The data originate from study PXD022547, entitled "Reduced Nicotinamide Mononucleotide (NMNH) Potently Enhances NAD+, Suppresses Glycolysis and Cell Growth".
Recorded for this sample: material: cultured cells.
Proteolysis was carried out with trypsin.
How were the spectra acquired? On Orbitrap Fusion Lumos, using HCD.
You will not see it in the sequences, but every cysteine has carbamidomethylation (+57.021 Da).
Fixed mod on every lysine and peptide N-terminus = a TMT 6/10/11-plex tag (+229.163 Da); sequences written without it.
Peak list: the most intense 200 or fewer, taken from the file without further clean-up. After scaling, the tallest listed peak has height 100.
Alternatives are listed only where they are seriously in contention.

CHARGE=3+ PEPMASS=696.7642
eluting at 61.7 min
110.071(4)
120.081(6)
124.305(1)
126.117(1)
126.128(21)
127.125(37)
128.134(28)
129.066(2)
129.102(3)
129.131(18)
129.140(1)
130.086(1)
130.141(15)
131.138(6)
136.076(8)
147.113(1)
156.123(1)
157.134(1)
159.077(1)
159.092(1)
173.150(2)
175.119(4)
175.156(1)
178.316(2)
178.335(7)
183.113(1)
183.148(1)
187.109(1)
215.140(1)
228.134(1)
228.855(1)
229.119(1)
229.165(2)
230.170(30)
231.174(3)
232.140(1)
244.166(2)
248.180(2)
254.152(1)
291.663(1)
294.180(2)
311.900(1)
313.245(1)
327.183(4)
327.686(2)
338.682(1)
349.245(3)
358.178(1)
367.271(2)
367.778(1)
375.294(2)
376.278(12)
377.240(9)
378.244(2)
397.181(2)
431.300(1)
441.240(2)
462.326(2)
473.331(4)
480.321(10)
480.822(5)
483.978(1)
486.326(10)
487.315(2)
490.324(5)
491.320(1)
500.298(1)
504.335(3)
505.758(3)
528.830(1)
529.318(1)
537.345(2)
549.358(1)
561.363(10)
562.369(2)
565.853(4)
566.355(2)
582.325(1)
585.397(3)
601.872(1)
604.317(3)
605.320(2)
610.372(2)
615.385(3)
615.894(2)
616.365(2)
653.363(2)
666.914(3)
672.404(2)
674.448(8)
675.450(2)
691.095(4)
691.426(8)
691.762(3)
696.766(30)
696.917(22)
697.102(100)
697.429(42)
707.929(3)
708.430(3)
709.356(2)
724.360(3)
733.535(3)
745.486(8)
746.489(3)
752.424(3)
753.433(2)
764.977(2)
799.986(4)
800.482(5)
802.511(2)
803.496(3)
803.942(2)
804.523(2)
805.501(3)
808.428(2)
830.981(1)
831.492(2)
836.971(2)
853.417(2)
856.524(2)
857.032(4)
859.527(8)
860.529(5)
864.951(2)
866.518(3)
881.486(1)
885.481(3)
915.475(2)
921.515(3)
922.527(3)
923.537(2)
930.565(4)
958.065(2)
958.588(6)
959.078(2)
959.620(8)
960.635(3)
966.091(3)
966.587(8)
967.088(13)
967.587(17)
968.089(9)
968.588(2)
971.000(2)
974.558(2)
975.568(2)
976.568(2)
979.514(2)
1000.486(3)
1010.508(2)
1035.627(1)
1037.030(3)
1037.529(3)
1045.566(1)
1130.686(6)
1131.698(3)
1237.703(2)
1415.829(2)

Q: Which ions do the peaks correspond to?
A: 376.28 is y(1); 733.54 is y(2); 367.27 is y(2)++; 959.62 is y(4); 480.32 is y(4)++; 537.35 is y(5)++; 1130.69 is y(6); 565.85 is y(6)++; 615.39 is y(7)++; 672.40 is y(8)++; 707.93 is y(9)++; 799.99 is y(11)++; 856.52 is y(12)++; 377.24 is b(1); 490.32 is b(2); 561.36 is b(3); 674.45 is b(4); 745.49 is b(5); 859.53 is b(6); 958.59 is b(7); 528.83 is y(5)-NH3++; 349.25 is a(1); 462.33 is a(2); 691.10 is parent-NH3+++; 696.77 is parent+++; 120.08 is imm. F; 230.17 is whole tag; 126.12 is reporter ion; 126.13 is reporter ion; 127.13 is reporter ion; 128.13 is reporter ion; 129.13 is reporter ion; 129.14 is reporter ion; 130.14 is reporter ion; 131.14 is reporter ion; 231.17 is whole tag 13C; 378.24 is b(1) 13C; 480.82 is y(4)++ 13C; 562.37 is b(3) 13C; 566.36 is y(6)++ 13C; 675.45 is b(4) 13C; 691.43 is parent-NH3+++ 13C; 691.76 is parent-NH3+++ 13C2; 708.43 is y(9)++ 13C; 746.49 is b(5) 13C; 800.48 is y(11)++ 13C; 860.53 is b(6) 13C; 1131.70 is y(6) 13C

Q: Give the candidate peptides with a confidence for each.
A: FIALANVGNPEKK
Confidence in the match: 99%

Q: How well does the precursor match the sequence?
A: Compared with the calculated m/z (696.7643), the error amounts to -0.2 ppm.

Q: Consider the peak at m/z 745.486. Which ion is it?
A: Assignment for m/z 745.486: b(5), i.e. the first 5 residues (FIALA), charge 1+.

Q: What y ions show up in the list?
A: y1, y2, y4, y5, y6, y7, y8, y9, y11 and y12.